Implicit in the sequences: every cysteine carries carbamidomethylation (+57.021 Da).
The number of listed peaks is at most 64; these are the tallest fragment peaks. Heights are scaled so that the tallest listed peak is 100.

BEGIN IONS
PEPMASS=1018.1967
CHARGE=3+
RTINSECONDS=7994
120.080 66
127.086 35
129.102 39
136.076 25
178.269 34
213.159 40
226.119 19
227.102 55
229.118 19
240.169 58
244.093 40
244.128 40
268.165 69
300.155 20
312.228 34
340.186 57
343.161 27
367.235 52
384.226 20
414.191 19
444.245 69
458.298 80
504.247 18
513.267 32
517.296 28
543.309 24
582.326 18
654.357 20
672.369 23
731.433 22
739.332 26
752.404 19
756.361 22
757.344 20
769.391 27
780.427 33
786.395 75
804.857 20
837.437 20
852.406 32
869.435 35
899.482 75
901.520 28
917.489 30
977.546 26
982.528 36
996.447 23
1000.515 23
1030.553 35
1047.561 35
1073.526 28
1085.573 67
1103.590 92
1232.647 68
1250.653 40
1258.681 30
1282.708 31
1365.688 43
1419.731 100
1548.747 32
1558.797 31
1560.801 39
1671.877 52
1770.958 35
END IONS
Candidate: unknown
Observed mass: 3051.568 Da

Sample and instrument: Origin (species): Staphylococcus aureus. The protease used was trypsin. Acquired on Orbitrap Fusion Lumos.